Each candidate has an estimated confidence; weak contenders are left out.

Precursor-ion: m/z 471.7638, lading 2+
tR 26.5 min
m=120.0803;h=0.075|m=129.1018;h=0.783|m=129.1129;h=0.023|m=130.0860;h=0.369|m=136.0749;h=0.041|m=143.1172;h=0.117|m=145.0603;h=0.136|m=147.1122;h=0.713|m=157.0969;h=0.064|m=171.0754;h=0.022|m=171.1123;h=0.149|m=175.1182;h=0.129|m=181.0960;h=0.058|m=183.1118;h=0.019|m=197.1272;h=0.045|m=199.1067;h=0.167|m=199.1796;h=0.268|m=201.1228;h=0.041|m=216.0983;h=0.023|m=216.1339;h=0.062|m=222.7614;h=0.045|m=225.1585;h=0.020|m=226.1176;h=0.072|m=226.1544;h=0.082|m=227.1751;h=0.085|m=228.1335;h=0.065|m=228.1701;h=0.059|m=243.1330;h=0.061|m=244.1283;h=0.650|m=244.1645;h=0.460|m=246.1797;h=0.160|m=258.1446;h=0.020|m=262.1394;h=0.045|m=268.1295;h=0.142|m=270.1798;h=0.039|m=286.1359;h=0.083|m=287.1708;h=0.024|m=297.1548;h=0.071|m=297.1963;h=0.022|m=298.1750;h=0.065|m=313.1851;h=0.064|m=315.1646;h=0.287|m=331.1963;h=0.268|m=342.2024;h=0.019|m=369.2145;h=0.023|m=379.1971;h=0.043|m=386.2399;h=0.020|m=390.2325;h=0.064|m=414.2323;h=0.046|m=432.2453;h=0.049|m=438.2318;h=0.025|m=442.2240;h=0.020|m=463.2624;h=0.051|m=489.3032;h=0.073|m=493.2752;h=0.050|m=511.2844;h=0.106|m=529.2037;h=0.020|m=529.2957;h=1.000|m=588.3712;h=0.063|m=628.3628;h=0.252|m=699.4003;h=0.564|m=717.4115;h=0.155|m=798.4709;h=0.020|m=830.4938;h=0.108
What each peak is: y1 = 147.1122; y2 = 244.1645; y3 = 331.1963; y4 = 432.2453; y5 = 529.2957; y6 = 628.3628; y7 = 699.4003; y8 = 798.4709; b2 = 145.0603; b3 = 244.1283; b4 = 315.1646; b5 = 414.2323; b6 = 511.2844; y1-H2O = 129.1018; y1-NH3 = 130.0860; y2-H2O = 226.1544; y3-H2O = 313.1851; b3-H2O = 226.1176; b4-H2O = 297.1548; b6-H2O = 493.2752; a3 = 216.1339; a4 = 287.1708; a5 = 386.2399; VA-CO internal = 143.1172; GV internal = 157.0969; VA internal = 171.1123; PT-H2O internal = 181.0960; VP internal = 197.1272; PT internal = 199.1067; GVA internal = 228.1335; PTS-H2O internal = 268.1295; VAV internal = 270.1798; PTS internal = 286.1359; VPT internal = 298.1750; AVPT internal = 369.2145
Best match: SGVAVPTSPK
Reliability: very high
Next best: n/a
Modifications: none
Molecular formula: C41H71N11O14
Monoisotopic mass: 941.5182 Da
Matched intensity: 80%
Backbone bonds with an ion: 8 of 9
Organism: Mus musculus
Order not shown by the fragments: S1-G2
Likely co-fragmented peptide: ILEVVKDK/2 at m/z 472.29, with b2 = 227.1751; y2 = 262.1394; y3 = 390.2325; y4 = 489.3032; y5 = 588.3712; y6 = 717.4115; y7 = 830.4938

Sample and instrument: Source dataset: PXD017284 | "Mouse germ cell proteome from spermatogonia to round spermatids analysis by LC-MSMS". Derived from Mus musculus. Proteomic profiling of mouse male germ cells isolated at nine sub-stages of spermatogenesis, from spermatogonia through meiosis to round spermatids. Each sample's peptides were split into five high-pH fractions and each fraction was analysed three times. The digestion used trypsin. For these measurements the instrument was Q Exactive HF and fragmentation was done by HCD.